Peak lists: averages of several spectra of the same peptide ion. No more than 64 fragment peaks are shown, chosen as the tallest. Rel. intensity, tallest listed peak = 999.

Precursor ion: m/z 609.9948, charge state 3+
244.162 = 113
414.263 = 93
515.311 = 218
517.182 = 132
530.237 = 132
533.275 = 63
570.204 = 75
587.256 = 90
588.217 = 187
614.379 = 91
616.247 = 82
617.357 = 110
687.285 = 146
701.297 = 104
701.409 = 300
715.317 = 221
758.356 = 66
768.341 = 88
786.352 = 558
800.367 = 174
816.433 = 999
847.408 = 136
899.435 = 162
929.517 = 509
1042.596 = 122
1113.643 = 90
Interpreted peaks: 244.162 is y2, 414.263 is y4, 515.311 is y5, 530.237 is b5, 587.256 is b6, 614.379 is y6, 701.409 is y7, 715.317 is b7, 758.356 is a8, 768.341 is b8-H2O, 786.352 is b8, 816.433 is y8, 899.435 is b9, 929.517 is y9, 1042.596 is y10, 1113.643 is y11
Best match: VVSDEGQALIDSVTGLPK - 99%
Mods: none
Calculated mass: 1826.9626 Da
Explained intensity: 76%
Bonds covered: 11 of 17
Residues whose order the peaks leave open: V1-E5, G15-L16, P17-K18

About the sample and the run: The sample is from Zea mays. Ions fragmented via CID.